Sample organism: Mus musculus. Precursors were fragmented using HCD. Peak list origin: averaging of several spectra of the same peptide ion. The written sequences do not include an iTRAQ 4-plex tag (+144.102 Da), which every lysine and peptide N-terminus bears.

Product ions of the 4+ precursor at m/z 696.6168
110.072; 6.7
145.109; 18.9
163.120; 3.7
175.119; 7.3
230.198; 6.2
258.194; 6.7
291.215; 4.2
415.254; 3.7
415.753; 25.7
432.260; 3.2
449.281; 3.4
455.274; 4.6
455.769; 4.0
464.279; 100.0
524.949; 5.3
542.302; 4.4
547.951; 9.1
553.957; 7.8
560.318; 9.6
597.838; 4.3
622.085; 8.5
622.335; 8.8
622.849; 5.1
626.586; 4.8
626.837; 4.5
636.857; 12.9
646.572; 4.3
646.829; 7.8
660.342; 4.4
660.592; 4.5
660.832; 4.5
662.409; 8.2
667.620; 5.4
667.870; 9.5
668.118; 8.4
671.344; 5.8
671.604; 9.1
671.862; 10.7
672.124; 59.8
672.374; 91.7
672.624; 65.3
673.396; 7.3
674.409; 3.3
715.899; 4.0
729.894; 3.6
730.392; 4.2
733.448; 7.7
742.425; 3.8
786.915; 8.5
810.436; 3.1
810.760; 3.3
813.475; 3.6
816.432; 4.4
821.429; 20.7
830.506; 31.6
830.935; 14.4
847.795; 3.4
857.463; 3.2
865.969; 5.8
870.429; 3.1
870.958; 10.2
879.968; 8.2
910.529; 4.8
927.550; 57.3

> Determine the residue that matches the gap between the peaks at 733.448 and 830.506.
The gap amounts to 97.058; the matching residue is proline (P) at residue mass 97.053.

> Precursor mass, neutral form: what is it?
First m/z − 1.00728, then × 4: 2782.438 Da.

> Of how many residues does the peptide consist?
21 amino acid residues.

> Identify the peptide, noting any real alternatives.
- LSSQLS[Phospho]EEKWNSVPPASAGKR (0.90)
- LSSQLSEEKWNS[Phospho]VPPASAGKR (0.05)

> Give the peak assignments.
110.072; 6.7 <none>
145.109; 18.9 <tag ion>
163.120; 3.7 <none>
175.119; 7.3 <y_1>
230.198; 6.2 <a_1>
258.194; 6.7 <b_1>
291.215; 4.2 <none>
415.254; 3.7 <none>
415.753; 25.7 <y_7^2>
432.260; 3.2 <b_3>
449.281; 3.4 <none>
455.274; 4.6 <y_8-H2O^2>
455.769; 4.0 <y_8-NH3^2>
464.279; 100.0 <y_8^2>
524.949; 5.3 <none>
542.302; 4.4 <b_4-H2O>
547.951; 9.1 <none>
553.957; 7.8 <none>
560.318; 9.6 <b_4>
597.838; 4.3 <none>
622.085; 8.5 <none>
622.335; 8.8 <none>
622.849; 5.1 <none>
626.586; 4.8 <none>
626.837; 4.5 <none>
636.857; 12.9 <b_9-H3PO4^2>
646.572; 4.3 <none>
646.829; 7.8 <none>
660.342; 4.4 <none>
660.592; 4.5 <none>
660.832; 4.5 <none>
662.409; 8.2 <y_5>
667.620; 5.4 <none>
667.870; 9.5 <none>
668.118; 8.4 <none>
671.344; 5.8 <none>
671.604; 9.1 <none>
671.862; 10.7 <none>
672.124; 59.8 <precursor-H3PO4^4>
672.374; 91.7 <precursor-H3PO4^4 isotope>
672.624; 65.3 <precursor-H3PO4^4 2nd isotope>
673.396; 7.3 <b_5>
674.409; 3.3 <b_5 isotope>
715.899; 4.0 <none>
729.894; 3.6 <b_10-H3PO4^2>
730.392; 4.2 <b_10-H3PO4^2 isotope>
733.448; 7.7 <y_6>
742.425; 3.8 <b_6-H3PO4>
786.915; 8.5 <b_11-H3PO4^2>
810.436; 3.1 <none>
810.760; 3.3 <none>
813.475; 3.6 <y_7-NH3>
816.432; 4.4 <none>
821.429; 20.7 <none>
830.506; 31.6 <y_7>
830.935; 14.4 <none>
847.795; 3.4 <none>
857.463; 3.2 <none>
865.969; 5.8 <none>
870.429; 3.1 <none>
870.958; 10.2 <none>
879.968; 8.2 <b_13-H3PO4^2>
910.529; 4.8 <y_8-NH3>
927.550; 57.3 <y_8>